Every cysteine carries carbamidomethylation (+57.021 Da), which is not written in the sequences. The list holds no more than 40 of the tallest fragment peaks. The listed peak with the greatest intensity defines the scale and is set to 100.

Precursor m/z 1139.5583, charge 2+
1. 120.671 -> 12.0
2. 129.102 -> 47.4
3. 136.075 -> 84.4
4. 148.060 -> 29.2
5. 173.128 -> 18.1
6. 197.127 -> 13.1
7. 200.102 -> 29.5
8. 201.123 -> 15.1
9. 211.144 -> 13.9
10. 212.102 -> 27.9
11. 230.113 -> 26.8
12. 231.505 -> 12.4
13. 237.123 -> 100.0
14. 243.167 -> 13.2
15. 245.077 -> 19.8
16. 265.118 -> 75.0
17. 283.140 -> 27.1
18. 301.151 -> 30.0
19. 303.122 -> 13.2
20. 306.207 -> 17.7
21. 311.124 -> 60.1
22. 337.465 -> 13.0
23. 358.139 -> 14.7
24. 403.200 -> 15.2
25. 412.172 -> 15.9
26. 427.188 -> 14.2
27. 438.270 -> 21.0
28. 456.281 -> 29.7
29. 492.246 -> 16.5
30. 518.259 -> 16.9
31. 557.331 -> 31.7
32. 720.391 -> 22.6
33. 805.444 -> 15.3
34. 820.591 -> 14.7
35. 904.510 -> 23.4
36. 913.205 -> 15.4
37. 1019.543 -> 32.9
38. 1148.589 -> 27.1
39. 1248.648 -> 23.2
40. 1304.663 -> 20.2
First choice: VDKLTYALDEVGYSIAQTYE
How sure: firm
Alternatives: none close
PTMs: none; Elemental formula: C103H156N22O36; Precursor mass error: -1.4 ppm; Backbone bonds with an ion: 10 of 19; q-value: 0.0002; Measured neutral mass: 2277.102 Da; Specificity: one end was not made by the enzyme; Residues the ladder does not order: V1-L4, A7-L8, V11-G12, Y13-Q17
Explained peaks: {"148.06": "y1", "311.12": "y2", "412.17": "y3", "456.28": "b4", "557.33": "b5", "720.39": "b6", "904.51": "b8", "1019.54": "b9", "1148.59": "b10", "1304.66": "b12", "438.27": "b4-H2O", "283.14": "int(AQT-H2O)", "301.15": "int(AQT)", "136.08": "immonium Y"}

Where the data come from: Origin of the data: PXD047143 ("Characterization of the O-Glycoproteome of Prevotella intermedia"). The sample was taken from Prevotella intermedia ATCC 25611 = DSM 20706. The sample: strain: ATCC 25611. Digestion was done with trypsin. Instrument used: Orbitrap Fusion Lumos.